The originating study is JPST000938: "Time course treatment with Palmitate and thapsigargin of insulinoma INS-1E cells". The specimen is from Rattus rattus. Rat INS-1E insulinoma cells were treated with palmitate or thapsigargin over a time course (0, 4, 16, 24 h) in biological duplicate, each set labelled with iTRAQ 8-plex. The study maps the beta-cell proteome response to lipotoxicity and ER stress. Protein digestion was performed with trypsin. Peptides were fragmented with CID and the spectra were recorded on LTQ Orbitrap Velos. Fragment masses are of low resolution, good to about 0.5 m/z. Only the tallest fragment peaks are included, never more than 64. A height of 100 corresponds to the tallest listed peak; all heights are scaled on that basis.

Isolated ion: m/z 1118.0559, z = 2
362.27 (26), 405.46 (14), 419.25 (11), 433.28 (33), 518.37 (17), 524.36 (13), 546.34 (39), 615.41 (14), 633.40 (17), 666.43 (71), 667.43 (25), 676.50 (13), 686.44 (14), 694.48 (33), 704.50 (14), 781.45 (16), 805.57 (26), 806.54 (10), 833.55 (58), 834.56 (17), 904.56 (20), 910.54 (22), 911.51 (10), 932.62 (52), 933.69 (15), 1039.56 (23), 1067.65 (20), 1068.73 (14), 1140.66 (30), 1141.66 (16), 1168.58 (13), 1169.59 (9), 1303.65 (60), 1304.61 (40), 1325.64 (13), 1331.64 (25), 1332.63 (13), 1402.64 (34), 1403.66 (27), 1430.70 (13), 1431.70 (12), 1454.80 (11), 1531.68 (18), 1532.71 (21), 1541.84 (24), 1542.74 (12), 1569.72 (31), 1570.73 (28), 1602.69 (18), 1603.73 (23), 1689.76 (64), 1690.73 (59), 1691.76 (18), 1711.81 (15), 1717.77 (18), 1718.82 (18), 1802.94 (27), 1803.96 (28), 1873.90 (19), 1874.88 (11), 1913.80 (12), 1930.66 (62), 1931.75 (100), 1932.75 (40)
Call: (+304.21)-GAISAEVYTEEDAASYVR (confidence 99%)
Chemical formula: C90[13C]7H151N24[15N]O35
Precursor error: -1.7 ppm
Matched intensity: 73%
Backbone bonds with an ion: 13 of 17
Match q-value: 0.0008
Protein match: cAMP-dependent protein kinase type I-alpha regulatory subunit (Prkar1a, P09456)
Precursor neutral mass: 2234.097 Da
Order not shown by the fragments: S15-R18
Peaks accounted for:
362.27 → b1
405.46 → a2
419.25 → y3-H2O
433.28 → b2
518.37 → a3
524.36 → y4
546.34 → b3
615.41 → b4-H2O
633.40 → b4
666.43 → y6
667.43 → y6 isotope
676.50 → a5
686.44 → b5-H2O
704.50 → b5
781.45 → y7
805.57 → a6
833.55 → b6
834.56 → b6 isotope
904.56 → a7
910.54 → y8
911.51 → y8 isotope
932.62 → b7
933.69 → b7 isotope
1039.56 → y9
1067.65 → a8
1140.66 → y10
1141.66 → y10 isotope
1303.65 → y11
1304.61 → y11 isotope
1325.64 → b10
1402.64 → y12
1403.66 → y12 isotope
1454.80 → b11
1531.68 → y13
1532.71 → y13 isotope
1541.84 → a12
1569.72 → b12
1570.73 → b12 isotope
1602.69 → y14
1689.76 → y15
1690.73 → y15 isotope
1711.81 → b14
1802.94 → y16
1803.96 → y16 isotope
1873.90 → y17
1874.88 → y17 isotope